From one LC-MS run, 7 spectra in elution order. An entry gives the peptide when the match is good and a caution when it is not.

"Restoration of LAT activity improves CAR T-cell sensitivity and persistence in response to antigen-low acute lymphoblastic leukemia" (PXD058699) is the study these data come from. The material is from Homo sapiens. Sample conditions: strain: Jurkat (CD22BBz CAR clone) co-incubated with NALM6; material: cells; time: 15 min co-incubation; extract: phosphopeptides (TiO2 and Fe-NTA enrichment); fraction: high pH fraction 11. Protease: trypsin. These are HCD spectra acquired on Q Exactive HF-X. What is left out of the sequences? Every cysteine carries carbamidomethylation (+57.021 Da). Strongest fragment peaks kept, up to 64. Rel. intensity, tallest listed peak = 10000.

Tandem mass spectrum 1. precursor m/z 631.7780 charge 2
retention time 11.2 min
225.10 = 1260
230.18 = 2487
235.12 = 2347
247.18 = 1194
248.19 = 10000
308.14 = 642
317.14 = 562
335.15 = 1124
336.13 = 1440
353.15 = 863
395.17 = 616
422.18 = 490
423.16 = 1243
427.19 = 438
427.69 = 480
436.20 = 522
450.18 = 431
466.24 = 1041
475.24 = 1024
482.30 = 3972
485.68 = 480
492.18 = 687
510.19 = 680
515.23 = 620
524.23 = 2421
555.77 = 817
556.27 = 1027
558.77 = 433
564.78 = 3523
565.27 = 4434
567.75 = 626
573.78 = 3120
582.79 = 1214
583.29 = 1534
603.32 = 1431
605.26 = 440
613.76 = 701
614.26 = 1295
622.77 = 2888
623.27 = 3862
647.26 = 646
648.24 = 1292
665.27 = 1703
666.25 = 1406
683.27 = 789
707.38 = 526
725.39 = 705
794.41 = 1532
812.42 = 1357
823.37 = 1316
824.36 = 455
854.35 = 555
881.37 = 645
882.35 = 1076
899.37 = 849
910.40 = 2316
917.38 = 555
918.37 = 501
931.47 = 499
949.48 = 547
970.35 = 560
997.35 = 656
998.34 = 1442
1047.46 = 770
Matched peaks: {"internal-SH": 225.10, "y2-H2O": 230.18, "internal-PH": 235.12, "y2": 248.19, "b3-H2O": 335.15, "b3-NH3": 336.13, "b3": 353.15, "b4-H2O": 422.18, "b4-NH3": 423.16, "y9-H3PO4²⁺": 475.24, "y4": 482.30, "b5-NH3": 510.19, "y9-H2O²⁺": 515.23, "y9²⁺": 524.23, "y10²⁺": 567.75, "parent-H3PO4²⁺": 582.79, "parent-H3PO4²⁺+i": 583.29, "parent-H2O²⁺": 622.77, "parent-NH3²⁺": 623.27, "b7-H3PO4": 683.27, "y7-H3PO4": 725.39, "y8-H3PO4": 812.42, "y7": 823.37, "y8": 910.40, "b9-H3PO4": 917.38, "y9-H3PO4": 949.48, "b9-H2O": 997.35, "b9-NH3": 998.34, "y9": 1047.46}
Sequences that fit:
#1 QSHSSSS[Phospho]PHPK[Label:2H(4)] 90%
#2 QSHSSS[Phospho]SPHPK[Label:2H(4)] 5%
The doubt is over which residue is modified.
PTMs: phosphorylation on S7 and a SILAC label on K11
Taxon: Homo sapiens
Residues whose order the peaks leave open: S5-S7, P8-H9, P10-K11

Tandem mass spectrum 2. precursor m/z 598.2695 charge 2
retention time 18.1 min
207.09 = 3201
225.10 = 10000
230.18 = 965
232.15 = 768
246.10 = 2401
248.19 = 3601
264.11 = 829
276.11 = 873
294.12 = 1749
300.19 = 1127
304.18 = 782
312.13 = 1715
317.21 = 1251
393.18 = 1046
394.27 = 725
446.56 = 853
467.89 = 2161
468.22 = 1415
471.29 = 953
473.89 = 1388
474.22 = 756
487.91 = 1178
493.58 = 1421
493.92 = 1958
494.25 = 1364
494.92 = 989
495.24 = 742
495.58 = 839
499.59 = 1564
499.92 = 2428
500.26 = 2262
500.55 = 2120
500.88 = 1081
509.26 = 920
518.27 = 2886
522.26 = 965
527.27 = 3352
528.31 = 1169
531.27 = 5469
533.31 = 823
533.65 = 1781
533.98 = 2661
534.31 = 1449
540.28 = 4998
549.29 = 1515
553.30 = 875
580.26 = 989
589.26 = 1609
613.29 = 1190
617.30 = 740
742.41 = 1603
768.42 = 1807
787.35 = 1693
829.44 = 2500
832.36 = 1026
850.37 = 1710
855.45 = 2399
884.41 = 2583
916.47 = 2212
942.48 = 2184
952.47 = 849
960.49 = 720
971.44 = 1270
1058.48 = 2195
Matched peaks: {"b2-H2O": 207.09, "b2": 225.10, "y2-H2O": 230.18, "y2": 248.19, "b3-H2O": 294.12, "b3": 312.13, "y3-H3PO4": 317.21, "parent-H3PO4²⁺": 549.29, "parent-H2O²⁺": 589.26, "y5": 613.29, "y7": 787.35, "b9-H3PO4": 850.37, "y8": 884.41, "y10-H3PO4": 960.49, "y9": 971.44, "y10": 1058.48}
Sequences that fit:
#1 HSSPSSPTS[Phospho]PK[Label:2H(4)] 95%
PTMs: phosphorylation on S9 and a SILAC label on K11
Taxon: Homo sapiens
Residues whose order the peaks leave open: P7-S9, P10-K11

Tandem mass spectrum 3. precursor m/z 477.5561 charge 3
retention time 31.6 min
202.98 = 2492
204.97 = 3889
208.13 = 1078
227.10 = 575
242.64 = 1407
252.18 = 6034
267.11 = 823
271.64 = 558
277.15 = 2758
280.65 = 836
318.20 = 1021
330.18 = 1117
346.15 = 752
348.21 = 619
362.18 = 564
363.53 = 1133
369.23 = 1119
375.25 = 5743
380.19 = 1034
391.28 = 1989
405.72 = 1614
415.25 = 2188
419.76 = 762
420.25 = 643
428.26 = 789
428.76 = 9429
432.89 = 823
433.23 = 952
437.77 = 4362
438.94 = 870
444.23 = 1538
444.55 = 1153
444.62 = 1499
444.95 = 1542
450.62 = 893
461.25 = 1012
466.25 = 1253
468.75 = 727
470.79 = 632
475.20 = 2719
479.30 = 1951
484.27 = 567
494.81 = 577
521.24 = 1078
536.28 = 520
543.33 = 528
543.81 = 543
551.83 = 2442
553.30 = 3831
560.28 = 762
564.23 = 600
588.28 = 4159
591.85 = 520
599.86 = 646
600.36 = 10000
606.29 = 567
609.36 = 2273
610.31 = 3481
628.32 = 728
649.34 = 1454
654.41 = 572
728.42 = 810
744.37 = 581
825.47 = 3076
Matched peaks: {"y3²⁺": 208.13, "b2": 227.10, "y4-H3PO4²⁺": 242.64, "y2": 318.20, "b3-H2O": 346.15, "y3": 415.25, "b4-H2O": 475.20, "y4-H3PO4": 484.27, "b5-H2O": 588.28, "b5": 606.29, "y6-H3PO4": 628.32, "b7-H2O": 744.37}
Sequences that fit:
#1 EPHELVGSS[Phospho]PHR[Label:13C(6)] 40%

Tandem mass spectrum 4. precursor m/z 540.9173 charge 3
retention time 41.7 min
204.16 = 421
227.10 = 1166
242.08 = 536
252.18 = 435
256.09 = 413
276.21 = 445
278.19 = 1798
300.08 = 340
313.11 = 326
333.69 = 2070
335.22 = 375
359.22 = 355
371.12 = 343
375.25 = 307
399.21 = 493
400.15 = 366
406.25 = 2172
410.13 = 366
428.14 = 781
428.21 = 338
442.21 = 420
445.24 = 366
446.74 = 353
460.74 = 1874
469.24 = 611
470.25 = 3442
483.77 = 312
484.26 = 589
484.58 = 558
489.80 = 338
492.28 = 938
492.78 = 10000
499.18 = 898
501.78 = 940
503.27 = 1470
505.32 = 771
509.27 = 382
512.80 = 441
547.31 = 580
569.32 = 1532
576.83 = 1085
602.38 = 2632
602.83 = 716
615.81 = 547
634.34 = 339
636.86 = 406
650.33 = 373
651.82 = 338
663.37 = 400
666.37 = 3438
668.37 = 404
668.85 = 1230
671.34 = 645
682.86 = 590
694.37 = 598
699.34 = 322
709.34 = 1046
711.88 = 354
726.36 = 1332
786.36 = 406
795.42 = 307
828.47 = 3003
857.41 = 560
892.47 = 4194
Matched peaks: {"y2": 252.18, "b3-H3PO4": 256.09, "y6²⁺": 333.69, "y3-CH4SO": 335.22, "internal-K[Label:2H(4)]PE": 359.22, "b4-H3PO4": 371.12, "y3": 399.21, "y4-CH4SO": 406.25, "b5-H3PO4": 428.14, "y8²⁺": 446.74, "y4": 470.25, "b6-H3PO4": 499.18, "y5-CH4SO": 505.32, "y9²⁺": 512.80, "y5": 569.32, "y11²⁺": 576.83, "y6-CH4SO": 602.38, "y12²⁺": 634.34, "y6": 666.37, "y13-H3PO4²⁺": 668.85, "y14-H3PO4²⁺": 726.36, "y7": 795.42, "y8-CH4SO": 828.47, "y8": 892.47}
Sequences that fit:
#1 ADS[Phospho]DGAK[Label:2H(4)]PEPVAM[Oxidation]AR[Label:13C(6)] 99%
PTMs: phosphorylation on S3, a SILAC label on K7, oxidation on M13 and a heavy SILAC label on R15
Taxon: Homo sapiens
Residues whose order the peaks leave open: A1-S3, G5-A6, A14-R15

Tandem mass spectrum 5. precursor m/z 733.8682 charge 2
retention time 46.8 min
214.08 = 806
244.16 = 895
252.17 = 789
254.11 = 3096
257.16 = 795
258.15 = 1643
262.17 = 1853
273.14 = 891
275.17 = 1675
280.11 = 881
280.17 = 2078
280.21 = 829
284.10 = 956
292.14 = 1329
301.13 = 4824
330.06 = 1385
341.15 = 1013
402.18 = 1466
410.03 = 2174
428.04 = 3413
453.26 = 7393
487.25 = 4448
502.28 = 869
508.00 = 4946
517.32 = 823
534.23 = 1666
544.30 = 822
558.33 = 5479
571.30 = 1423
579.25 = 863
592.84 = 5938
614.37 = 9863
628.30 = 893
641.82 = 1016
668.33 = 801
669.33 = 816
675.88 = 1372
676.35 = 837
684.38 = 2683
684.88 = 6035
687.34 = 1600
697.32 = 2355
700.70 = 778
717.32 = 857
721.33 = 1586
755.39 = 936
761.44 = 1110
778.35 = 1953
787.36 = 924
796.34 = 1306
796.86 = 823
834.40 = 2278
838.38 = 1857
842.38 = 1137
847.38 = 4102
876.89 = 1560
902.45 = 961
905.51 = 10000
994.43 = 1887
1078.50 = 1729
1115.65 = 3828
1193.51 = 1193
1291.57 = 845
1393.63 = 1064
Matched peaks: {"y2": 252.17, "b3-H3PO4": 254.11, "internal-PGH": 292.14, "y9²⁺": 453.26, "internal-PLPGH": 502.28, "y5": 517.32, "y11²⁺": 558.33, "y12-H3PO4²⁺": 592.84, "y6": 614.37, "y12²⁺": 641.82, "parent-H3PO4²⁺": 684.88, "b8-H3PO4": 755.39, "y9": 905.51, "y11": 1115.65}
Sequences that fit:
#1 SPS[Phospho]PLPGHPPAPAR[Label:13C(6)] 70%

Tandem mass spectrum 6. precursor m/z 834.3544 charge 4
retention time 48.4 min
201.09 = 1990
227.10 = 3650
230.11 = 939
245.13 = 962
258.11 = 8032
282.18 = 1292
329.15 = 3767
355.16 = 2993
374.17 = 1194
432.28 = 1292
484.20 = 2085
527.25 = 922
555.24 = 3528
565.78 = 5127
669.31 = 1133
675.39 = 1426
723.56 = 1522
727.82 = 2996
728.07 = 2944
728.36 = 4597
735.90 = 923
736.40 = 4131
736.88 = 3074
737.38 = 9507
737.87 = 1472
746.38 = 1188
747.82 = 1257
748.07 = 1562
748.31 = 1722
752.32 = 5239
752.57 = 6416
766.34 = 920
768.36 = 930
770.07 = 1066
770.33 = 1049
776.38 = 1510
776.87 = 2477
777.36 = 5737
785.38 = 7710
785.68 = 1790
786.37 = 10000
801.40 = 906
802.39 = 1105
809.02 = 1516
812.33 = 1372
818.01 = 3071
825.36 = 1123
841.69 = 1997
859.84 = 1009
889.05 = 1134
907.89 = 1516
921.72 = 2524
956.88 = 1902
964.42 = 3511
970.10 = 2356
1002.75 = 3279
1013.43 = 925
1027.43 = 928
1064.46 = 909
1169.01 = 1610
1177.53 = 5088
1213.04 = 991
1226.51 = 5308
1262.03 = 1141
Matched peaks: {"a3": 230.11, "b3": 258.11, "b4": 329.15, "internal-PEQ": 355.16, "internal-PEQE": 484.20, "a6": 527.25, "b6": 555.24, "y9²⁺": 565.78, "y5": 669.31, "y27⁴⁺": 770.07, "y21³⁺": 818.01, "y22³⁺": 841.69, "y14²⁺": 859.84, "y16-H3PO4²⁺": 907.89, "y16²⁺": 956.88, "y17-H3PO4²⁺": 964.42, "y26³⁺": 1002.75, "y17²⁺": 1013.43, "y19-H3PO4²⁺": 1064.46, "y21-H3PO4²⁺": 1177.53, "y22-H3PO4²⁺": 1213.04, "y21²⁺": 1226.51, "y22²⁺": 1262.03}
Sequences that fit:
#1 GAEAPEQEAPEEALGHSSCSS[Phospho]PSR[Label:13C(6)]DCQAER[Label:13C(6)] 40%
#2 GAEAPEQEAPEEALGHS[Phospho]SCSSPSR[Label:13C(6)]DCQAER[Label:13C(6)] 20%
#3 GAEAPEQEAPEEALGHSS[Phospho]CSSPSR[Label:13C(6)]DCQAER[Label:13C(6)] 15%
#4 GAEAPEQEAPEEALGHSSCS[Phospho]SPSR[Label:13C(6)]DCQAER[Label:13C(6)] 15%
The doubt is over which residue is modified.
Taxon: Homo sapiens

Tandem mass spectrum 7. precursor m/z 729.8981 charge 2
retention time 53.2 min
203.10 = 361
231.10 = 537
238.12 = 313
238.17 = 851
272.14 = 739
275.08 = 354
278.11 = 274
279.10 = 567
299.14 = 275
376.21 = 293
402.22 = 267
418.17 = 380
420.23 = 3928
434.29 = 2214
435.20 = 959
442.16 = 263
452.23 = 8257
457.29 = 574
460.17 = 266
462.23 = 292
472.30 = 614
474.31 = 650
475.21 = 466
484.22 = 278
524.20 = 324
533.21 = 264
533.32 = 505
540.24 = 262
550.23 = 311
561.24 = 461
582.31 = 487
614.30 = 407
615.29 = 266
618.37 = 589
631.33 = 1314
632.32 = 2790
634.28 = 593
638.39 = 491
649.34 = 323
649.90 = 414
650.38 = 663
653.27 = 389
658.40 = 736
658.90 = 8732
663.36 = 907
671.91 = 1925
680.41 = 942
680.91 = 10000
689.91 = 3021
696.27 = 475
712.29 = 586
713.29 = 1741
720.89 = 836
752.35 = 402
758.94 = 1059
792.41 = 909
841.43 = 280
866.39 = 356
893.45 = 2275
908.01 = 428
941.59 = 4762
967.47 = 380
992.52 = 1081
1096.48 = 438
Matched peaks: {"b4-H3PO4": 420.23, "y4-NH3": 457.29, "y4": 474.31, "y6": 618.37, "b12-NH3²⁺": 631.33, "parent-H3PO4²⁺": 680.91, "parent-H2O²⁺": 720.89, "b7": 841.43, "y9": 941.59, "b9-H2O": 967.47}
Sequences that fit:
#1 R[Label:13C(6)]STS[Phospho]PIIGSPPVR[Label:13C(6)] 40%